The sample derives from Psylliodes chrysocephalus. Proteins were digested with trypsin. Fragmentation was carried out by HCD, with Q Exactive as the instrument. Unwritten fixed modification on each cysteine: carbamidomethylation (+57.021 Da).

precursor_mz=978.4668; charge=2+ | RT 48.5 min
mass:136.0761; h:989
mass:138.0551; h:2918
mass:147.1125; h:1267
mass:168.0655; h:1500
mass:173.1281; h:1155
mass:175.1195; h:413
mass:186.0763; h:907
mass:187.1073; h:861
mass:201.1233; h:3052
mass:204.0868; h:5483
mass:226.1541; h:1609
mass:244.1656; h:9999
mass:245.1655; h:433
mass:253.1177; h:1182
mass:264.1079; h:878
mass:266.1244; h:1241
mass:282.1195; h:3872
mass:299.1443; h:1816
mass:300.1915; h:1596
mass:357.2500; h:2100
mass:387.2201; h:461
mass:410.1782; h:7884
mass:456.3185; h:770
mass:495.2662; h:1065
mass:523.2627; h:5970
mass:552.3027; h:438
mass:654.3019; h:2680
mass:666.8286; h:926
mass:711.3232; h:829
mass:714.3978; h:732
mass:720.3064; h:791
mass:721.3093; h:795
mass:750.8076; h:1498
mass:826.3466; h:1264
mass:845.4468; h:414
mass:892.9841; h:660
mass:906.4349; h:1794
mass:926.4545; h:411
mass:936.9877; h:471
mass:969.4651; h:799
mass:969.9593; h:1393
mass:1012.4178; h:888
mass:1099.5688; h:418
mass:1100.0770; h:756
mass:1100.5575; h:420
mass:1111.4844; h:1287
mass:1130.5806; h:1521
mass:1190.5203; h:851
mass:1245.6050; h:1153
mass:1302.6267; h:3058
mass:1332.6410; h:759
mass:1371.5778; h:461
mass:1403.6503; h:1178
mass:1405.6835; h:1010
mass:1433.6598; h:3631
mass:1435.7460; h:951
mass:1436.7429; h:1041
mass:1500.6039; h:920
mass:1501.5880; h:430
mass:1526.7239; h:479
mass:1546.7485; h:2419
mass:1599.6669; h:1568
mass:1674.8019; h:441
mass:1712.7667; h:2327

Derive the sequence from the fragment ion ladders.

The neutral mass is 1954.919 Da for the 2+ precursor at m/z 978.4668.

y series, read from the C-terminus, starting from water plus a proton (19.018):
y1 147.1125: +128.0947 = K
y2 244.1656: +97.0531 = P
y3 357.2500: +113.0844 = L/I
y4 456.3185: +99.0685 = V
y6 714.3978: +258.0793 = possibly E + E
y7 845.4468: +131.0490 = M
y? 1130.5806: +285.1338 = perhaps E + R, or V + W (order unknown)
y? 1245.6050: +115.0244 = possibly D
y? 1302.6267: +57.0217 = G
y? 1433.6598: +131.0331 = M
y? 1546.7485: +113.0887 = L/I
y? 1674.8019: +128.0534 = Q
Difference between MH+ and the last y ion: 281.12 = a stretch that the mass alone does not identify

The b series is read from the N-terminus and starts from a proton (1.007):
b? 282.1195: +281.1122 = a stretch that the mass alone does not identify
b? 410.1782: +128.0587 = Q
b? 523.2627: +113.0845 = L/I
b? 654.3019: +131.0392 = M
b? 711.3232: +57.0213 = G
b? 826.3466: +115.0234 = possibly D
b? 1012.4178: +186.0712 = perhaps W, or A + D, or E + G (order unknown)
b? 1111.4844: +99.0666 = V
b? 1371.5778: +260.0934 = perhaps E + M (order unknown)
b? 1500.6039: +129.0261 = E
b? 1599.6669: +99.0630 = V
b? 1712.7667: +113.0998 = L/I
Difference between MH+ less water and the last b ion: 225.15 = perhaps K + P (order unknown)

From b 1371.5778, y 714.3978 and the neutral mass: 129.04 = E

That gives {281.1122}QLMG{115.0234}{186.0712}VMEEVLPK; these steps do not settle the rest. Read L as L or I.

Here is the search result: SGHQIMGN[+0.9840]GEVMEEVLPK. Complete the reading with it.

SGH accounts for the 281.1122 gap (calc. 281.112).
N[+0.9840] accounts for the 115.0234 gap (calc. 115.027).
GE accounts for the 186.0712 gap (calc. 186.064).
Peptide mass: 1954.913 Da (calculated).

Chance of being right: 0.99
Matched peaks: y2 at 244.1656 | b4 at 410.1782 | b5 at 523.2627 | b3 at 282.1195 | y13 at 1433.6598 | y12 at 1302.6267 | b6 at 654.3019 | y14 at 1546.7485 | b16 at 1712.7667 | y3 at 357.2500 | y16(2+) at 906.4349 | y2-18 at 226.1541 | b15 at 1599.6669 | y10 at 1130.5806 | b14(2+) at 750.8076 | parent-17(2+) at 969.9593 | b11 at 1111.4844 | y1 at 147.1125 | b8 at 826.3466 | int. HQ at 266.1244 | y11 at 1245.6050 | a5 at 495.2662 | b14 at 1500.6039 | b10 at 1012.4178 | b3-18 at 264.1079 | b7 at 711.3232 | parent-18(2+) at 969.4651 | y4 at 456.3185 | y6 at 714.3978 | b13 at 1371.5778 | y15 at 1674.8019 | y7 at 845.4468